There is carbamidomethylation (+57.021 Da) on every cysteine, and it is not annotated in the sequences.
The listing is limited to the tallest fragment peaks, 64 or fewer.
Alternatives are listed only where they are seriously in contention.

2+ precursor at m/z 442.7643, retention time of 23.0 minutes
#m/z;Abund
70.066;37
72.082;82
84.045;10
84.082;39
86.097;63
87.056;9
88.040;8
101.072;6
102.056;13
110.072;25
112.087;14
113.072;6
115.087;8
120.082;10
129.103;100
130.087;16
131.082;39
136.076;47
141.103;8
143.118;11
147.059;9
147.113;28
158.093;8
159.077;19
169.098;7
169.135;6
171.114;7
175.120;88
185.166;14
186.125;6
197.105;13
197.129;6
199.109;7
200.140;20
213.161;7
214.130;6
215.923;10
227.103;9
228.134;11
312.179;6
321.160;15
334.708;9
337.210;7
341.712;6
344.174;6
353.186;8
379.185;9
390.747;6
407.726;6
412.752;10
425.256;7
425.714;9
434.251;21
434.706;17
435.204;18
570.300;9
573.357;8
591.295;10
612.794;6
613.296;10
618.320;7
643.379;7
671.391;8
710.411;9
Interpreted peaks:
  175.120 y1
  72.082 imm V
  86.097 imm L/I
  110.072 imm H
  434.251 precursor-NH3++
  112.087 imm R-NH3
  197.105 b2-NH3
  120.082 imm F
  710.411 b6
  573.357 b5
  158.093 y1-NH3
  671.391 y5
  425.256 y3
  344.174 b3-NH3
  214.130 b2
  312.179 y2
Possible sequences:
1. GRFVLHR (strong)
Molecular formula: C40H65N15O8
Theoretical neutral mass: 883.5141 Da
Precursor error: -0.0 ppm
Share of listed intensity explained: 35%
From protein: 40S ribosomal protein S4 (Esi_0162_0045, D7FLZ5)
Protein positions: 107-113
Precursor neutral mass: 883.514 Da
Residues the ladder does not order: G1-R2, F3-V4

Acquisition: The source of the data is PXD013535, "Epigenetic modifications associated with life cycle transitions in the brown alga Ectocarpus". The sample was sourced from Ectocarpus siliculosus. Sample details: strain: Ec32; material: histones from isolated nuclei; extract: acid-extracted histones, SDS-PAGE gel band, protease digest. The protease used was trypsin. Instrument: Q Exactive HF-X (fragmentation by HCD).